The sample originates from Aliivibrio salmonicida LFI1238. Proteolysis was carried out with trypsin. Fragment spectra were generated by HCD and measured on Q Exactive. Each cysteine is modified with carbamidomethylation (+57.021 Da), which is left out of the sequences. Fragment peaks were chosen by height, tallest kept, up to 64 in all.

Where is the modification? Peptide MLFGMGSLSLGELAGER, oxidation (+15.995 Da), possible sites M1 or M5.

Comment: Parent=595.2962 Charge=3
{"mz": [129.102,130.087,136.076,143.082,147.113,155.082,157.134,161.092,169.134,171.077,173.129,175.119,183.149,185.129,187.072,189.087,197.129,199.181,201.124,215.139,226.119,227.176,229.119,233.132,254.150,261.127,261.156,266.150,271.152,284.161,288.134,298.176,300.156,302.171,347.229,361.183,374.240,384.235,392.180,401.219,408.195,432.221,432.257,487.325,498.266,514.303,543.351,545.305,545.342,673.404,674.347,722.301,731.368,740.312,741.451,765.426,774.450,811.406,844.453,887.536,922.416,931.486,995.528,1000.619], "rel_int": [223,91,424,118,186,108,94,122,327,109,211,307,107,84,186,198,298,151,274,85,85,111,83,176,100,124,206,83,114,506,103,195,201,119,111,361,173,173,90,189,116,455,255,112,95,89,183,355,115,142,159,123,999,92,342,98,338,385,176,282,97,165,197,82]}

Result: site M1, M(+15.99)LFGMGSLSLGELAGER. Modification at M1 explains b2 at 261.127 and b3 at 408.195; modification at M5 does not.

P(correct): 99%
What each peak is: 175.119 is y1 | 361.183 is y3 | 432.221 is y4 | 545.305 is y5 | 674.347 is y6 | 731.368 is y7 | 844.453 is y8 | 931.486 is y9 | 261.127 is b2 | 408.195 is b3 | 740.312 is b7 | 197.129 is b2-CH4SO | 401.219 is b4-CH4SO | 722.301 is b7-H2O | 922.416 is b9-H2O | 233.132 is a2
Likely co-fragmented peptide: ADIPLSEM(+15.99)FGYIGSLR/3 at m/z 595.64, with 187.072 is b2 | 300.156 is b3 | 432.257 is y4 | 545.342 is y5 | 765.426 is y7